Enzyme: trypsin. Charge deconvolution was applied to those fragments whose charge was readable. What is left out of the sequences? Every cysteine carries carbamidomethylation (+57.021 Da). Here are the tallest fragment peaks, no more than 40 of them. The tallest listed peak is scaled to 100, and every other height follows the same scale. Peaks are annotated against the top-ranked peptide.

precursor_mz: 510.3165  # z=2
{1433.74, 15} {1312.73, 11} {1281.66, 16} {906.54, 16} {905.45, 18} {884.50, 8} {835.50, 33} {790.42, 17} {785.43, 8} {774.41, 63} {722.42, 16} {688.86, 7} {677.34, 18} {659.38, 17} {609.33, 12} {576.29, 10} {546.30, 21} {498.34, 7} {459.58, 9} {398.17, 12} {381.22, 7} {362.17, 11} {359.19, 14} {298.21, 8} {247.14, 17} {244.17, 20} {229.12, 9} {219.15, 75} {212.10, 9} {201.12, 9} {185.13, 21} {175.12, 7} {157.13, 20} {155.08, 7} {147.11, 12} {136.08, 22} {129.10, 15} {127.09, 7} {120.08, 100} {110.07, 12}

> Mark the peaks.
110.07  imm. H
129.10  y1-H2O
147.11  y1
157.13  a2
185.13  b2
298.21  b3
359.19  y3
609.33  y5
722.42  y6
835.50  y7
906.54  y8

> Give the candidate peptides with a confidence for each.
LALLLHPDK
Reliability: 0.95